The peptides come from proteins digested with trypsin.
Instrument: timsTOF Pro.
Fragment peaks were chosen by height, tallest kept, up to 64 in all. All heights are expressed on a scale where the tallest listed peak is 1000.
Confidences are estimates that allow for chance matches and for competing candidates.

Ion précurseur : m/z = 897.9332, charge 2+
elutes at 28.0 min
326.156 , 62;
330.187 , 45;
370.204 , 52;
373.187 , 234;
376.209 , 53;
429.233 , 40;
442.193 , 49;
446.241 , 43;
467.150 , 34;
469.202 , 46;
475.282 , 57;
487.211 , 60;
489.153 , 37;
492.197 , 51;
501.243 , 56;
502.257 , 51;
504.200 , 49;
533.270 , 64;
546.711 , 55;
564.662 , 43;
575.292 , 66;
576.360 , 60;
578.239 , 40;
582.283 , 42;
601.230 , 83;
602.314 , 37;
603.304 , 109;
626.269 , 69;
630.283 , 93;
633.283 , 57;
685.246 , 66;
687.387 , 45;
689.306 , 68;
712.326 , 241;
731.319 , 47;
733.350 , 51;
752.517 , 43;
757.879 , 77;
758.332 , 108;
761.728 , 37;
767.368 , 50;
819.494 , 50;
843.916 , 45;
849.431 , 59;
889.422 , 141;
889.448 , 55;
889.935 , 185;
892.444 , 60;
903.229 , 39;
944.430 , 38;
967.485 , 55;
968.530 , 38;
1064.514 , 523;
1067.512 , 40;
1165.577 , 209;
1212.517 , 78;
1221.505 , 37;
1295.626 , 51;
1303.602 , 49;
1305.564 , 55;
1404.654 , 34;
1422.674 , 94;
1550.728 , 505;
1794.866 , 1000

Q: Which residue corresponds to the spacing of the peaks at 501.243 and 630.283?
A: The step is 129.040; glutamate (E) has residue mass 129.043 and matches it.

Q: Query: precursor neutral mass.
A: Mass (neutral) 1793.852 Da, computed as (m/z − 1.00728) × 2.

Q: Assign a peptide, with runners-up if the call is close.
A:
#1 MLQQETPDDYVVATGK [very high]

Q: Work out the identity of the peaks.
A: 475.282 is y5, 967.485 is y9, 1064.514 is y10, 1165.577 is y11, 1422.674 is y13, 1550.728 is y14, 373.187 is b3, 501.243 is b4, 630.283 is b5, 1221.505 is b10, 1404.654 is y13-H2O, 767.368 is y14-NH3++, 889.422 is precursor-NH3++, 370.204 is internal-LQQ, 487.211 is internal-QQET, 689.306 is internal-PDDYVV

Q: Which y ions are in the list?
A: y5, y9, y10, y11, y13 and y14.

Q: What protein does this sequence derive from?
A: GDP-mannose 4,6-dehydratase (gmd, O85352), residues 235 to 250.

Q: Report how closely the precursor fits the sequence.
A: With a calculated m/z of 897.9326, the error comes to +0.7 ppm.

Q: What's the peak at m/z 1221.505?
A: That's b10 at m/z 1221.505, in other words the first 10 residues (MLQQETPDDY), charge 1+.